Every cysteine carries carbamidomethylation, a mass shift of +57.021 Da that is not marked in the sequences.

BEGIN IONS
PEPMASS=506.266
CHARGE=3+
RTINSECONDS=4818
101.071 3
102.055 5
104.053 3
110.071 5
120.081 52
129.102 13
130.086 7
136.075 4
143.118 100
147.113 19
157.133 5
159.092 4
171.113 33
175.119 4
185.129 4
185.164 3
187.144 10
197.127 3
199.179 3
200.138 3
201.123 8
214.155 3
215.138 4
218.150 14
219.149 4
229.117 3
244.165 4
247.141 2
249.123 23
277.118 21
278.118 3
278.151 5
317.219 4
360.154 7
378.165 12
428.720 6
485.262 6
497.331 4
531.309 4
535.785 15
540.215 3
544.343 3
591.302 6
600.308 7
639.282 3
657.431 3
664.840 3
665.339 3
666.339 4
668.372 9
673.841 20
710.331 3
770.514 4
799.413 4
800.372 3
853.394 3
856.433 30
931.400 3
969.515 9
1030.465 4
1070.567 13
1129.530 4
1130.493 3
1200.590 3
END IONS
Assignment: AVFETLGMHDVVAK
Confidence: high
Also possible: none
Modifications: none
Chemical formula: C68H109N17O20S
Cleavages seen: 11 of 13
Precursor neutral mass: 1515.776 Da
Peak annotations:
- E immonium, 102.055
- M immonium, 104.053
- H immonium, 110.071
- F immonium, 120.081
- y1-H2O, 129.102
- y1-NH3, 130.086
- a2, 143.118
- y1, 147.113
- b2, 171.113
- int. TL-CO, 187.144
- int. TL-H2O, 197.127
- y2-H2O, 200.138
- y2-NH3, 201.123
- int. TL, 215.138
- y2, 218.150
- int. VF-CO, 219.149
- int. VF, 247.141
- int. FE-CO, 249.123
- int. FE, 277.118
- y3, 317.219
- int. FET-H2O, 360.154
- int. FET, 378.165
- y8(2+), 428.720
- y9(2+), 485.262
- y5, 531.309
- y10(2+), 535.785
- y11-H2O(2+), 591.302
- y11(2+), 600.308
- y12-H2O(2+), 664.840
- y12-H2O(2+) isotope, 665.339
- y6, 668.372
- y12(2+), 673.841
- y7, 799.413
- y8, 856.433
- y9, 969.515
- y10, 1070.567

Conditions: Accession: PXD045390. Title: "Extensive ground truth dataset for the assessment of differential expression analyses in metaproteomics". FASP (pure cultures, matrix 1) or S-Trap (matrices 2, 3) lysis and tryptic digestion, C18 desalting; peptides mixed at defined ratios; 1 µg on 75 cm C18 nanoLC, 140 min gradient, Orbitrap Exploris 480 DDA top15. Peptides were produced with trypsin as the protease. Tandem mass spectra were obtained on Orbitrap Exploris 480 by means of HCD fragmentation.